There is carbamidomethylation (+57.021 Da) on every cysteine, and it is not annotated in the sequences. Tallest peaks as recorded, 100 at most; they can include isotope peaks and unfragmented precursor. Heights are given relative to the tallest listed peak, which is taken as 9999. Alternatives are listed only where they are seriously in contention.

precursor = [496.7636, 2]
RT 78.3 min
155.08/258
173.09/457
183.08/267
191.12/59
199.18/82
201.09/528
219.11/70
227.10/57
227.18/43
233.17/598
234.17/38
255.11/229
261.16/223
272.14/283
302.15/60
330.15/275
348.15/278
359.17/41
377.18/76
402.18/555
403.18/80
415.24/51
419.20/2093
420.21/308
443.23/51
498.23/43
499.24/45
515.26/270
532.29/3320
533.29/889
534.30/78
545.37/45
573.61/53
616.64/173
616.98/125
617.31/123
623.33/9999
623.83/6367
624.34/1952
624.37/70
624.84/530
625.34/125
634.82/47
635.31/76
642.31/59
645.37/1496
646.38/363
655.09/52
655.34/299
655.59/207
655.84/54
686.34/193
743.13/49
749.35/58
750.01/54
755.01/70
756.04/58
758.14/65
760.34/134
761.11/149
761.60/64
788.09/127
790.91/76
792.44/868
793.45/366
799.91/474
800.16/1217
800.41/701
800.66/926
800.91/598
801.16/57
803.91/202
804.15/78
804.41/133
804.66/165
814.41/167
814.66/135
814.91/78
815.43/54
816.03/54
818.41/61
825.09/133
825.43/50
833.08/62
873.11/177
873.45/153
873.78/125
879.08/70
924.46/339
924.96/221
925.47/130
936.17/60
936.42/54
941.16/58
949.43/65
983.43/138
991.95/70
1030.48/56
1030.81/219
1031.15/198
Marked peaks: y2+ +D[Dehydrated]R 272.14, y3+ +F 419.20, y4+ +L 532.29, y5+ +L 645.37, y6+ +F 792.44, b2+ +EA 201.09, b3+ +F 348.15, b7+ 818.41, y2-NH3+ 255.11, y3-NH3+ 402.18, y4-NH3+ 515.26, b2-H2O+ 183.08, b3-H2O+ 330.15, b4-H2O+ 443.23, a2+ 173.09, internal AF-CO 191.12, internal LL-CO 199.18, internal AF 219.11, internal LL 227.18, internal FL-CO 233.17, internal FL 261.16, internal FL-CO isotope 234.17, y3-NH3+ isotope 403.18, y3+ isotope 420.21, y4+ isotope 533.29, y4+ 2nd isotope 534.30, y5+ isotope 646.38, y6+ isotope 793.45
What it could be:
1. EAFLLFD[Dehydrated]R: 85%
Bond coverage: 6 of 7; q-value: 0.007; Order not fixed by the main ion series: E1-A2

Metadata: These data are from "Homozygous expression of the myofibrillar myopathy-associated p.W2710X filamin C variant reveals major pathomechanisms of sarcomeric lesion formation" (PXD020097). Species of origin: Mus musculus. Recorded for this sample: material: soleus muscle fiber sarcoplasm, laser-microdissected; extract: tryptic digest. The protease here was trypsin. The peptides were measured on Q Exactive.